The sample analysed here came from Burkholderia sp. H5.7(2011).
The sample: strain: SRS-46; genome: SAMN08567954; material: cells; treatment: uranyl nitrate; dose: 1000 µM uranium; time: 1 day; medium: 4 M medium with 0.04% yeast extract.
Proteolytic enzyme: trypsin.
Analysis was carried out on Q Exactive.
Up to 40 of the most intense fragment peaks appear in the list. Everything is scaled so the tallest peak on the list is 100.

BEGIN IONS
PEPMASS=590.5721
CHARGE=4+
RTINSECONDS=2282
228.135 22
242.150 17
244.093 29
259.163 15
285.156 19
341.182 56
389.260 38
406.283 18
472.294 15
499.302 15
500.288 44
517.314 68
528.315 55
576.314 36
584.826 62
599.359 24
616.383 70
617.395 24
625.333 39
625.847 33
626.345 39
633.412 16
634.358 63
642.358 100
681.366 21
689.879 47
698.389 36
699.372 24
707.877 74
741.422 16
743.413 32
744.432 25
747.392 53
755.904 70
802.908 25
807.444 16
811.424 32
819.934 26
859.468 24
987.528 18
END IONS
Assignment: KFIQVQDQVGRDVVNGLM[Carbamidomethyl]QK
ID confidence: 35%
Measured neutral mass: 2358.259 Da
Fragment assignments:
- b_12^2+, 707.88
- b_5, 616.38
- b_4, 517.31
- y_6, 747.39
- b_4-17, 500.29
- b_3, 389.26
- y_4, 576.31
- b_6, 744.43
- b_5-17, 599.36
- b_7, 859.47
- b_12-17^2+, 699.37
- internal-QVG, 285.16
- b_8, 987.53
- b_4^2+, 259.16
- b_4-18, 499.30